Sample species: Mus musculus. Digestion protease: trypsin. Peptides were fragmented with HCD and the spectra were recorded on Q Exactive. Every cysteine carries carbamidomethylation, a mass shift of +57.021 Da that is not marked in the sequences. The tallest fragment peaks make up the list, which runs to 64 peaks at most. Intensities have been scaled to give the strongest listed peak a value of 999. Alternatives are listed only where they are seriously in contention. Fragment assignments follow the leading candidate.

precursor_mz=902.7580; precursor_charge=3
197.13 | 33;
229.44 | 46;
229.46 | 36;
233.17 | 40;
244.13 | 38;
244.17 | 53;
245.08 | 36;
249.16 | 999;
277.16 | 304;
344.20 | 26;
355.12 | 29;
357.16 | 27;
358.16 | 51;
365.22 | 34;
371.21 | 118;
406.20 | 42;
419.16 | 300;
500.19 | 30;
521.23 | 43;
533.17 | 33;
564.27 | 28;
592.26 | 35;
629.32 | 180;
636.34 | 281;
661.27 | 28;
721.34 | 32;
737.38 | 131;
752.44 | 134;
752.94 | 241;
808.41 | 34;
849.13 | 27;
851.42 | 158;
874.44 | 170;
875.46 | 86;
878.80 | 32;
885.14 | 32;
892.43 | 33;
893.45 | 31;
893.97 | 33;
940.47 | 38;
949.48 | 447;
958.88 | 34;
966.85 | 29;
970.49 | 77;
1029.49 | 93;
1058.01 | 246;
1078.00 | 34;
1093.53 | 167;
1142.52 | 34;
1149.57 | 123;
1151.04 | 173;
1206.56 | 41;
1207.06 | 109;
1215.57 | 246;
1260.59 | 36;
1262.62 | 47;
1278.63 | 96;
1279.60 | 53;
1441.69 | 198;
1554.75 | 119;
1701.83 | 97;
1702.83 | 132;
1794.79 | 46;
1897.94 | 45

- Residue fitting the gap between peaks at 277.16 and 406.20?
  The spacing of 129.04 matches glutamine (Q) with deamidation, whose residue mass is 129.04.

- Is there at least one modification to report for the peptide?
  Yes. To be listed: deamidation on Q3.

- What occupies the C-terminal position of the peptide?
  Lysine, i.e. K.

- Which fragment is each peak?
  365.22: y3+ +FAK
636.34: y6+ +PSS
737.38: y7+ +T
874.44: y8+ +H
1149.57: y10+ +FQ
1278.63: y11+ +E
1441.69: y12+ +Y
721.34: y12++
1554.75: y13+ +L
1701.83: y14+ +F
851.42: y14++
1897.94: y16+ +PV
949.48: y16++
1029.49: y17++ +C
1058.01: y18++ +G
1093.53: y19++ +A
1151.04: y20++ +D
1215.57: y21++ +Q[+0.9840]
277.16: b2+ +YL
406.20: b3+ +Q[+0.9840]
521.23: b4+ +D
592.26: b5+ +A
1260.59: y11-H2O+
892.43: y15-NH3++
940.47: y16-H2O++
1142.52: y20-NH3++
1206.56: y21-H2O++
1207.06: y21-NH3++
249.16: a2+
564.27: a5+
197.13: int PV
245.08: int Q[+0.9840]D
344.20: int PVF
357.16: int CPV
358.16: int LQ[+0.9840]D
1702.83: y14+ M+1

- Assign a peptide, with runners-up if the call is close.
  {"YLQ[+0.9840]DAGCPVFLYEFQHTPSSFAK": "99%"}

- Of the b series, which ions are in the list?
  b2, b3, b4 and b5.

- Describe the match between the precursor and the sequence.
  Computed m/z 902.7563, giving +1.8 ppm error.